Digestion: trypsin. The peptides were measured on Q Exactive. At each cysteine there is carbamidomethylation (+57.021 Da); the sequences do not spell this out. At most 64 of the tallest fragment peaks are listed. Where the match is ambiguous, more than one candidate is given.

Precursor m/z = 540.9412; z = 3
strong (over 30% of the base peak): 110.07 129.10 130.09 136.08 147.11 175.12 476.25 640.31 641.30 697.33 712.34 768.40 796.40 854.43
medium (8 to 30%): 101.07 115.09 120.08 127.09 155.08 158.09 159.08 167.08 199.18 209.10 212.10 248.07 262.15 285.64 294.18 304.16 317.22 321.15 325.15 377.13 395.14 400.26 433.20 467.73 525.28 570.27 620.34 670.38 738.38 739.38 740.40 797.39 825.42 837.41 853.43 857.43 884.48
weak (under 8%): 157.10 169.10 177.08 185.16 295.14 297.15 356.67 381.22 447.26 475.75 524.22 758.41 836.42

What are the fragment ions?
y1 +R at 175.12, y2 +E at 304.16, y3 +E at 433.20, y4 +H at 570.27, y4^2 at 285.64, y5 +A at 641.30, y5^2 at 321.15, y6 +A at 712.34, y6^2 at 356.67, y7 +I at 825.42, b5 at 525.28, b6 +D at 640.31, b7 +G at 697.33, b8 +V at 796.40, y1-NH3 at 158.09, a8 at 768.40, H immonium at 110.07

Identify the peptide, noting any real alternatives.
GRVPDDGVIAAHEER, high, 99%

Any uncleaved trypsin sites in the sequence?
Count: 1. Location: after R2.